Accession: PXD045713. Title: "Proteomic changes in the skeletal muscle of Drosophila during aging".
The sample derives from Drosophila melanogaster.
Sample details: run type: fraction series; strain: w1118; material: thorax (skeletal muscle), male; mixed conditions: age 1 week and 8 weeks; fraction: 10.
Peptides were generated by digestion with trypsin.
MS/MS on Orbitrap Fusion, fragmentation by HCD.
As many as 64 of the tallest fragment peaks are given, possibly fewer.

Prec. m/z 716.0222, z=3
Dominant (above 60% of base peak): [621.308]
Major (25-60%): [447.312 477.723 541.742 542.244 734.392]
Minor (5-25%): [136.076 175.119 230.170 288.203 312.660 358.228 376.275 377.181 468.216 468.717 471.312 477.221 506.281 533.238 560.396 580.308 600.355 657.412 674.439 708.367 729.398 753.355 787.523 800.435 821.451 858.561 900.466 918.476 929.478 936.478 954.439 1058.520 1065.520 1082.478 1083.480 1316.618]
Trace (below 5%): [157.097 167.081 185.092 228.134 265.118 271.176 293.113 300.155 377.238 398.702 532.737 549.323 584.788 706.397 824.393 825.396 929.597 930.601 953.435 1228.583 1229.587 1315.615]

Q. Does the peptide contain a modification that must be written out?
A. Yes, modified as follows: a TMT 6/10/11-plex tag on the N-terminus.

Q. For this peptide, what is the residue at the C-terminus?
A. Arginine [R].

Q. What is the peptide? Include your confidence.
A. (+229.16)-FEDIPSYEDLQYELR (prob. 99%)

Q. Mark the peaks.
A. 136.076 = immonium Y, 175.119 = y1, 230.170 = cleaved tag, 271.176 = y2-NH3, 288.203 = y2, 377.238 = b1, 506.281 = b2, 580.308 = y4, 621.308 = b3, 706.397 = a4, 708.367 = y5, 734.392 = b4, 821.451 = y6, 900.466 = b6-H2O, 918.476 = b6, 936.478 = y7, 1065.520 = y8, 1228.583 = y9, 1229.587 = y9 isotope, 1315.615 = y10, 1316.618 = y10 isotope

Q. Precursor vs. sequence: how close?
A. The theoretical m/z is 716.0229, which gives an error of -1.0 ppm.

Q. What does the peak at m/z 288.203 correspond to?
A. m/z 288.203 is labelled y2, which refers to the last 2 residues (LR), charge 1+.

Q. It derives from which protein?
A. RH54067p (CG9498, Q8SXE7), residues 339 to 353; number of other genes with the same peptide: 1.

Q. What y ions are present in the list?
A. y1, y2, y4, y5, y6, y7, y8, y9 and y10.